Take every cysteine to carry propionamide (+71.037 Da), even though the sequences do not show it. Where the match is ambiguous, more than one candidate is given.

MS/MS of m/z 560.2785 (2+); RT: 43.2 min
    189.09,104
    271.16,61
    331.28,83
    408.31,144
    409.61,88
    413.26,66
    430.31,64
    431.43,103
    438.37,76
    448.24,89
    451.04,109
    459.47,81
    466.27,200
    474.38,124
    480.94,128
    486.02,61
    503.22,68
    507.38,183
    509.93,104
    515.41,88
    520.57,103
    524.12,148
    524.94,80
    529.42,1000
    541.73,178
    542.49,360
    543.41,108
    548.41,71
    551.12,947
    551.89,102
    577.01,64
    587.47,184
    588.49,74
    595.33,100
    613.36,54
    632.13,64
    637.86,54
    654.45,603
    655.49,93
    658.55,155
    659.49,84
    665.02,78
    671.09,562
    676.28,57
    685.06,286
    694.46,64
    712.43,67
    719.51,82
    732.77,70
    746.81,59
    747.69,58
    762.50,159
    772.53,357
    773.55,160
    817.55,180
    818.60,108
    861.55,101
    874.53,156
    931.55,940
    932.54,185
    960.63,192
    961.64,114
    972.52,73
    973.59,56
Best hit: TSGGYFVNFK [99%]
Mods: none | Elemental formula: C53H74N12O15 | Theoretical neutral mass: 1118.5397 Da | Precursor mass error: +2.5 ppm | Intensity explained: 40% | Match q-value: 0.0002 | Measured neutral mass: 1118.542 Da
Identified fragments: 551.12 [prec-H2O++], 931.55 [y8], 654.45 [y5], 466.27 [b5], 932.54 [y8 13C], 507.38 [y4], 817.55 [y6], 874.53 [y7], 408.31 [y3], 818.60 [y6 13C], 509.93 [y9++], 189.09 [b2], 595.33 [b6-H2O], 655.49 [y5 13C], 448.24 [b5-H2O], 712.43 [b7], 694.46 [b7-H2O], 613.36 [b6]

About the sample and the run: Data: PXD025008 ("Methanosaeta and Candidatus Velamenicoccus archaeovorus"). The sample: run type: fraction series; organism: Methanosaeta and Candidatus Velamenicoccus archaeovorus (enrichment culture); material: cells; medium: methanogenic medium with limonene as carbon source; extract: 10 000 S pellet (10kS cells); fraction: gel slice 02. Enzyme: trypsin. Measured on LTQ Orbitrap Velos (CID). Fragment m/z values are accurate only to about 0.5.